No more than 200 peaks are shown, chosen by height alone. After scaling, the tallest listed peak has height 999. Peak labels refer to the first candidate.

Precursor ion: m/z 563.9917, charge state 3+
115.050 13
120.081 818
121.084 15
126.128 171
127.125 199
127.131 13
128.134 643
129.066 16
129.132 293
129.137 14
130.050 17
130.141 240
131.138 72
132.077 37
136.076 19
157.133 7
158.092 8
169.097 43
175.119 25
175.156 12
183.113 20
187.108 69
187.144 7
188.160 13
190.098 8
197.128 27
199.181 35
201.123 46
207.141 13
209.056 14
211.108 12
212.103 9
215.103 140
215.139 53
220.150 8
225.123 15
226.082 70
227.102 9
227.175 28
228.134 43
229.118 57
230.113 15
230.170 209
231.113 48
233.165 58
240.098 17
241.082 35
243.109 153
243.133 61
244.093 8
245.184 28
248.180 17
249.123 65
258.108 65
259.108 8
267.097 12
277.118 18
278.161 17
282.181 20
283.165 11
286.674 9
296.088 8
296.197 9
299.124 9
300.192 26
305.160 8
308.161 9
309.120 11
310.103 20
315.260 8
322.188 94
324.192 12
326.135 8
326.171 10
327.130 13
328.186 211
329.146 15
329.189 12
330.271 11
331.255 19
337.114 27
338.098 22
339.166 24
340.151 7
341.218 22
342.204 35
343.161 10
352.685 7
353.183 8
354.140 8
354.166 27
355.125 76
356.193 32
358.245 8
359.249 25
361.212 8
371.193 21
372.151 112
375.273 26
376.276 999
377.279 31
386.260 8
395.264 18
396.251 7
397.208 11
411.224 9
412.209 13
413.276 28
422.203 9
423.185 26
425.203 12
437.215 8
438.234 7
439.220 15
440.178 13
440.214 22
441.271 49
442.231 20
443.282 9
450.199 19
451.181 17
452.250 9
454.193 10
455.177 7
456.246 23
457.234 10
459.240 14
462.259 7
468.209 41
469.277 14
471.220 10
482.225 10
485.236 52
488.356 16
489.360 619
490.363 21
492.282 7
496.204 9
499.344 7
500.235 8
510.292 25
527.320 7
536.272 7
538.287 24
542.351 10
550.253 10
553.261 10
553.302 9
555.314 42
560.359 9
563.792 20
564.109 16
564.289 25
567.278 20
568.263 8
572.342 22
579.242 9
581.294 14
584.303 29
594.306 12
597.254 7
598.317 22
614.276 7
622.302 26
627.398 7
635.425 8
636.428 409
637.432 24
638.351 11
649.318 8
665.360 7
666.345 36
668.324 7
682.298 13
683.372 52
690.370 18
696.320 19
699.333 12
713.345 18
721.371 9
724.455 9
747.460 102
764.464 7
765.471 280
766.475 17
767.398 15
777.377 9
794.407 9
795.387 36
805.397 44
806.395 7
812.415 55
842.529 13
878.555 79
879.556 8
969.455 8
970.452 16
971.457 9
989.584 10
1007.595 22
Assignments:
y1 +K[TMT6plex]	376.276
y2 +L	489.360
y2²⁺	245.184
y3 +F	636.428
y4 +E	765.471
y5 +I	878.555
y6 +E	1007.595
b2 +VD	215.103
b3 +L	328.186
b4 +L	441.271
b5 +N	555.314
b6 +Q	683.372
b7 +E	812.415
y1-NH3	359.249
y4-H2O	747.460
y6-H2O	989.584
b5-NH3	538.287
b6-H2O	665.360
b6-NH3	666.345
b7-H2O	794.407
b7-NH3	795.387
a2	187.108
a3	300.192
a4	413.276
a5	527.320
internal-LL-CO	199.181
internal-DL-CO	201.123
internal-EI-CO	215.139
internal-EI-H2O	225.123
internal-LL	227.175
internal-LN	228.134
internal-DL	229.118
internal-QE-CO	230.113
internal-QE-H2O	240.098
internal-NQ	243.109
internal-EI	243.133
internal-EF-CO	249.123
internal-QE	258.108
internal-EF-H2O	259.108
internal-EF	277.118
internal-LLN	341.218
internal-DLL	342.204
internal-QEI-H2O	353.183
internal-NQE-H2O	354.140
internal-LNQ	356.193
internal-QEI	371.193
internal-NQE	372.151
internal-DLLN	456.246
internal-LLNQ	469.277
internal-LNQE	485.236
internal-QEIE	500.235
immonium F	120.081
intact tag	230.170
reporter ion	126.128
reporter ion	127.125
reporter ion	127.131
reporter ion	128.134
reporter ion	129.132
reporter ion	129.137
reporter ion	130.141
reporter ion	131.138
immonium F M+1	121.084
b3 M+1	329.189
y1 M+1	377.279
y2 M+1	490.363
y3 M+1	637.432
y4 M+1	766.475
y5 M+1	879.556
Candidate: VDLLNQEIEFLK[TMT6plex]
Chance of being right: 99%
Modifications: a TMT 6/10/11-plex tag on K12 | Molecular formula: C75[13C]4H129N16[15N]O23 | Calculated mass: 1688.9552 Da | Order taken from the database: V1-D2

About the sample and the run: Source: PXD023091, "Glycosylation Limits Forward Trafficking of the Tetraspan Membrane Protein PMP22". The biological material was derived from Homo sapiens. Sample conditions: strain: HEK293; material: cell lysate; treatment: anti-myc co-immunoprecipitation (PMP22 bait); extract: anti-myc immunoprecipitate; method: TMT 6-plex, MudPIT LC-MS/MS. The digestion used trypsin. Fragment ions were generated by HCD.